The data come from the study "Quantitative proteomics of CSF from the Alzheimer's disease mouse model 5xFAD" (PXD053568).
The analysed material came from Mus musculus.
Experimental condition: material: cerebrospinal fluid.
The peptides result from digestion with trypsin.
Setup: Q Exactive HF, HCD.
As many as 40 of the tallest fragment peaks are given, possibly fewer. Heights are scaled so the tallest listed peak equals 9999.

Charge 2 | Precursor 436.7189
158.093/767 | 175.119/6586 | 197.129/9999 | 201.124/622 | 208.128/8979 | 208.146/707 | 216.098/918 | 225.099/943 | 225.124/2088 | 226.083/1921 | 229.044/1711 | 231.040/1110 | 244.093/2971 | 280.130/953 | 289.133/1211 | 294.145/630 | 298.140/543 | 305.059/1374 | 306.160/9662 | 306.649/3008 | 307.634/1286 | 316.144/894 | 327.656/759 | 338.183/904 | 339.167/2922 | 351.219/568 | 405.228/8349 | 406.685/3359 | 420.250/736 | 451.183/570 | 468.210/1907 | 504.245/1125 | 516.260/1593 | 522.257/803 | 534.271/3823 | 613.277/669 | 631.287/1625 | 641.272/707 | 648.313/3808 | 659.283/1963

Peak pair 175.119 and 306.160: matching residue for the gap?
The step is 131.041; methionine (M) has residue mass 131.040 and matches it.

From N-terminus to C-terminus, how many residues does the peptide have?
A total of 7 residues.

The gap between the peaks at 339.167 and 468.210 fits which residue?
Gap of 129.043 observed, consistent with residue mass 129.043 for glutamate (E).

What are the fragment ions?
158.093 = y1-NH3 | 175.119 = y1 | 197.129 = a2 | 216.098 = internal NE-CO | 225.124 = b2 | 226.083 = internal NE-H2O | 244.093 = internal NE | 289.133 = y2-NH3 | 306.160 = y2 | 316.144 = y5-NH3^2+ | 339.167 = b3 | 405.228 = y3 | 451.183 = b4-NH3 | 468.210 = b4 | 516.260 = y4-H2O | 534.271 = y4 | 631.287 = y5-NH3 | 648.313 = y5

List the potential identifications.
[Gln->pyro-Glu]-QINEVMR
Assignment confidence: 0.99

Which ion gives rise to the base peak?
The peak at m/z 197.129 is the ion a2, which here means the first 2 residues (QI), charge 1+, minus CO.